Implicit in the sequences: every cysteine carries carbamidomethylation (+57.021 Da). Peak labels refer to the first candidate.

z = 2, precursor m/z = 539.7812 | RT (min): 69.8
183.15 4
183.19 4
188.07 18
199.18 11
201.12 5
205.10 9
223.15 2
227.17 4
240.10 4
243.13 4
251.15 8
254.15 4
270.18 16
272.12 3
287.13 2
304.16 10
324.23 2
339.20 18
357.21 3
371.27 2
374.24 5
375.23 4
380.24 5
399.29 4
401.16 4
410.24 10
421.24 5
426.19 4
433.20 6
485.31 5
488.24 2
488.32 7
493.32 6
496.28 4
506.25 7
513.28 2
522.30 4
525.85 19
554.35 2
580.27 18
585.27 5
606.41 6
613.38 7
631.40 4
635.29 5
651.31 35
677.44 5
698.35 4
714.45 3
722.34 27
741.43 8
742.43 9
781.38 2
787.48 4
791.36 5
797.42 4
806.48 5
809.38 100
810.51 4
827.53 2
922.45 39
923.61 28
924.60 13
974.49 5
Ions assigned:
304.16 y2 +ER
433.20 y3 +E
580.27 y4 +F
651.31 y5 +A
722.34 y6 +A
809.38 y7 +S
922.45 y8 +I
270.18 b2 +[Carbamyl]-II
357.21 b3 +S
287.13 y2-NH3
791.36 y7-H2O
339.20 b3-H2O
410.24 b4-H2O
201.12 int(IS)
Proposed sequence: [Carbamyl]-IISAAFEER 99%
Modified residues: carbamylation on the N-terminus
Molecular formula: C47H75N13O16
Calculated mass: 1077.5455 Da
Precursor mass error: +2.2 ppm
Share of listed intensity explained: 50%
Source protein: Vacuolar protein sorting-associated protein 33A (VPS33A, Q96AX1)
Protein positions: 317-325
Neutral mass: 1077.548 Da
Order not shown by the fragments: E8-R9

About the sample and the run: The sample under study is from Homo sapiens. Sample conditions: strain: BT-474; material: cultured breast cancer cells; extract: full proteome, hydrophilic strong anion exchange fractionation; fraction: 12. The sample was digested using trypsin. Fragmentation was done with HCD.